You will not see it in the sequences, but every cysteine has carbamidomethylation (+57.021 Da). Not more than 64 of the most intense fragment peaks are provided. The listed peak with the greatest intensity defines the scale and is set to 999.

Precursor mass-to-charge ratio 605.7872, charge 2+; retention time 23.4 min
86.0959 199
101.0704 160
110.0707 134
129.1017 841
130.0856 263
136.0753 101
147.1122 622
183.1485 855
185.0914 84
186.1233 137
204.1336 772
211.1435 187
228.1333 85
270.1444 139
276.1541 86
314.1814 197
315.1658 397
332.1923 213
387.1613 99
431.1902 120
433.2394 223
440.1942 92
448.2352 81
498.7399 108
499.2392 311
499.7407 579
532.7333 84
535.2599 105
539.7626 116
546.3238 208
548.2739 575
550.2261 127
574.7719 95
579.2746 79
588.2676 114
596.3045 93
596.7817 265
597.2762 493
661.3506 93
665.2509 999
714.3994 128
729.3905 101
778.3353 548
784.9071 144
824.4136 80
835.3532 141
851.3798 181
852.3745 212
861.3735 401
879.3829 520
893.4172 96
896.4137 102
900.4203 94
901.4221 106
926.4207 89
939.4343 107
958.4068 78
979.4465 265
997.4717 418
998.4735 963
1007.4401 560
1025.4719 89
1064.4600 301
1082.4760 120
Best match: DRDYDLTQGK - very strong
Modified residues: none; Chemical formula: C50H79N15O20; Mass error: -2.3 ppm; Share of listed intensity explained: 62%; Cleavages seen: 9 of 9; Order not fixed by the main ion series: none
Labelled peaks: 86.0959 is imm(L/I) | 101.0704 is imm(Q) | 129.1017 is y1-H2O | 130.0856 is y1-NH3 | 136.0753 is imm(Y) | 147.1122 is y1 | 186.1233 is y2-H2O | 204.1336 is y2 | 314.1814 is y3-H2O | 315.1658 is y3-NH3 | 332.1923 is y3 | 387.1613 is b3 | 431.1902 is b7-H2O 2+ | 433.2394 is y4 | 440.1942 is b7 2+ | 532.7333 is b9 2+ | 539.7626 is y9-NH3 2+ | 546.3238 is y5 | 548.2739 is y9 2+ | 550.2261 is b4 | 596.7817 is precursor-H2O 2+ | 597.2762 is precursor-NH3 2+ | 661.3506 is y6 | 665.2509 is b5 | 778.3353 is b6 | 824.4136 is y7 | 861.3735 is b7-H2O | 879.3829 is b7 | 939.4343 is y8 | 979.4465 is a8 | 1007.4401 is b8 | 1064.4600 is b9

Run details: This one is from Prevotella intermedia ATCC 25611 = DSM 20706. Experimental condition: strain: ATCC 25611. The digesting enzyme was trypsin. Spectrometer: Orbitrap Fusion Lumos.